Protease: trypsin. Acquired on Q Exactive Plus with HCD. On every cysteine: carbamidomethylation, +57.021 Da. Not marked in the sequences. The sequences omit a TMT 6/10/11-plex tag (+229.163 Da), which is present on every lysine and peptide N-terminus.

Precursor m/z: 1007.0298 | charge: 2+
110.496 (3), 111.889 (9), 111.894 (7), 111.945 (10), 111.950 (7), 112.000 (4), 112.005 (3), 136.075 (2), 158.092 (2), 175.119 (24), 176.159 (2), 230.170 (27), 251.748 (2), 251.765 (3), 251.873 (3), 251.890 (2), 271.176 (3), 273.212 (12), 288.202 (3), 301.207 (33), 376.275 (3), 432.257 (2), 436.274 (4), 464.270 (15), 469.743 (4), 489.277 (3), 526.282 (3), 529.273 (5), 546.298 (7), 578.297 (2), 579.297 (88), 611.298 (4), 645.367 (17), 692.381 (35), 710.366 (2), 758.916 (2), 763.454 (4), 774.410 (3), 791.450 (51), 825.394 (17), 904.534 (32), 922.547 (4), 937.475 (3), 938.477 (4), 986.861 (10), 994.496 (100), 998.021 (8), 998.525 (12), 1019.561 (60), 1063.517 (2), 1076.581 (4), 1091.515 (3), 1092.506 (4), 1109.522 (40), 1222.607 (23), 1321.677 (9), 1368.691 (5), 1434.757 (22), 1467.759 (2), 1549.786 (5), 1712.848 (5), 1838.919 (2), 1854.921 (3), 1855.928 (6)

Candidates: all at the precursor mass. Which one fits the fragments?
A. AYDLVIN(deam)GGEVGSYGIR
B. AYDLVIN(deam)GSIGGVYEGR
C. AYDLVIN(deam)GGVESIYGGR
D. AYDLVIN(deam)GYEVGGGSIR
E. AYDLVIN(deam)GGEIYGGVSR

Candidate D. Series b and y, matched ions: 19 for A, 18 for B, 18 for C, 25 for D and 18 for E.

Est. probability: 0.99
Fragment assignments: {"136.075": "imm Y", "158.092": "y1-NH3", "175.119": "y1", "230.170": "intact tag", "271.176": "y2-NH3", "273.212": "a1", "288.202": "y2", "301.207": "b1", "432.257": "y4", "436.274": "a2", "464.270": "b2", "489.277": "y5", "529.273": "y6-NH3", "546.298": "y6", "579.297": "b3", "645.367": "y7", "692.381": "b4", "763.454": "a5", "774.410": "y8", "791.450": "b5", "904.534": "b6", "937.475": "y9", "994.496": "y10", "998.021": "precursor-H2O++", "998.525": "precursor-H2O++ isotope", "1019.561": "b7", "1076.581": "b8", "1091.515": "y11-H2O", "1109.522": "y11", "1222.607": "y12", "1321.677": "y13", "1368.691": "b10", "1434.757": "y14", "1467.759": "b11", "1549.786": "y15", "1712.848": "y16"}